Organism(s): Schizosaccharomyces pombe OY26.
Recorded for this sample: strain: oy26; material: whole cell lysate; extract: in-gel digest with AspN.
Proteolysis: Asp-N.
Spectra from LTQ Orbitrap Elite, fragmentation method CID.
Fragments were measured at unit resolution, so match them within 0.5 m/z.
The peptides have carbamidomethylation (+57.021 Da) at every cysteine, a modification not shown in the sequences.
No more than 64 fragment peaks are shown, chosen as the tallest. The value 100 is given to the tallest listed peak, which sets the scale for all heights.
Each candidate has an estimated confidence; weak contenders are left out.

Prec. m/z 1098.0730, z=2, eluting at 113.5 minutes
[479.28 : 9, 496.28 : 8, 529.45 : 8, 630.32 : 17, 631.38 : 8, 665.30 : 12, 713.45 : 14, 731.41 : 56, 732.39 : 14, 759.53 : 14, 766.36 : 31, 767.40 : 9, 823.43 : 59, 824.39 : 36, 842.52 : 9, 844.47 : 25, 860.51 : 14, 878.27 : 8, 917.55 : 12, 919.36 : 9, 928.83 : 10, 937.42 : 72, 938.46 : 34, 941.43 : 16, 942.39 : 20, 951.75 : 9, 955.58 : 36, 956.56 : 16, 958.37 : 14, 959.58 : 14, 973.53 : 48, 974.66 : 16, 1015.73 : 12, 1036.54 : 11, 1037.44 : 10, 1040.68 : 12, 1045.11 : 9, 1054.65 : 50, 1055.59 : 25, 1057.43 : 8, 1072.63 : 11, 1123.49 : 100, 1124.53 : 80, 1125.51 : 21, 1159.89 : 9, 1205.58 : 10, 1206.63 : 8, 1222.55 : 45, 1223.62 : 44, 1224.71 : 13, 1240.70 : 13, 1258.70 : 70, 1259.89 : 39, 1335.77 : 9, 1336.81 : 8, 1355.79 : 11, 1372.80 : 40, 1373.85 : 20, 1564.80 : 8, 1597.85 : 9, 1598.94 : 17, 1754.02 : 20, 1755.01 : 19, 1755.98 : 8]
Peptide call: EVITTSKTIVWNGPAGVFEF 0.99
Elemental formula: C103H155N23O30
Precursor mass error: +0.2 ppm
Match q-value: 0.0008
From protein: Phosphoglycerate kinase (pgk1, O60101)
Taxon: Schizosaccharomyces pombe
Order not shown by the fragments: E1-S6, P14-A15, G16-V17, F18-E19
Peaks accounted for:
731.41: a7
759.53: b7
766.36: y7
767.40: y7 isotope
823.43: y8
824.39: y8 isotope
842.52: b8-H2O
860.51: b8
937.42: y9
938.46: y9 isotope
955.58: b9-H2O
973.53: b9
974.66: b9 isotope
1015.73: b19^2+
1054.65: b10-H2O
1072.63: b10
1123.49: y10
1124.53: y10 isotope
1205.58: y11-NH3
1206.63: y11-NH3 isotope
1222.55: y11
1240.70: b11-H2O
1258.70: b11
1259.89: b11 isotope
1335.77: y12
1336.81: y12 isotope
1355.79: b12-NH3
1372.80: b12
1373.85: b12 isotope
1564.80: y14
1597.85: b15
1754.02: b17
1755.01: b17 isotope